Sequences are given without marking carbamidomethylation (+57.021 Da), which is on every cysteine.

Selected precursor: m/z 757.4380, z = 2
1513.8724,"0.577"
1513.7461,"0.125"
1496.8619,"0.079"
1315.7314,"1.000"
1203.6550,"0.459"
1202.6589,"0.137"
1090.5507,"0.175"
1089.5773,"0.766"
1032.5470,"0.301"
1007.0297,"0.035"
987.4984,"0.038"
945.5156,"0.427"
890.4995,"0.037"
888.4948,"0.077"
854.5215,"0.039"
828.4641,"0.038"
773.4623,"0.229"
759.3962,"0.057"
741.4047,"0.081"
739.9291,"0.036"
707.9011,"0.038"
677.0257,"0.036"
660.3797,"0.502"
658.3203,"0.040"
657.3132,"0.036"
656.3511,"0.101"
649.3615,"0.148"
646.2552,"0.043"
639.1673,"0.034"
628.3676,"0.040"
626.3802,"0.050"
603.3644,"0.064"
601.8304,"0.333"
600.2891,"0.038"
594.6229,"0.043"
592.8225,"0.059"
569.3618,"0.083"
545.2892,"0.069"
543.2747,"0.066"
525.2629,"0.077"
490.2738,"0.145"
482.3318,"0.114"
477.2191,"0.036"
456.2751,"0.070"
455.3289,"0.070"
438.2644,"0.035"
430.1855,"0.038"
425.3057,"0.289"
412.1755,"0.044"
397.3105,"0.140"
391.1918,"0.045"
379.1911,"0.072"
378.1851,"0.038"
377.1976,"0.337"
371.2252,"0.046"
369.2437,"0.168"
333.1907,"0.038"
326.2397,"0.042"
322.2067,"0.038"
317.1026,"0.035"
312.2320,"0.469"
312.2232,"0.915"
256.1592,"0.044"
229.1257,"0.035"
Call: VVILGSGDIGLIMAR
Chance of being right: 0.99
Mods: none; Share of listed intensity explained: 65%; Bonds covered: 12 of 14; Precursor neutral mass: 1512.861 Da
Fragment assignments: 229.1257 y2-NH3, 312.2320 b3, 326.2397 int. VIL, 371.2252 int. ILGS, 377.1976 y3, 425.3057 b4, 482.3318 b5, 490.2738 y4, 545.2892 y11^2, 569.3618 b6, 592.8225 y12-H2O^2, 601.8304 y12^2, 603.3644 y5, 626.3802 b7, 649.3615 y13-H2O^2, 660.3797 y6, 707.9011 y14^2, 741.4047 b8, 773.4623 y7, 888.4948 y8, 945.5156 y9, 1032.5470 y10, 1089.5773 y11, 1202.6589 y12, 1315.7314 y13, 1513.8724 precursor

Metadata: For digestion, trypsin was used.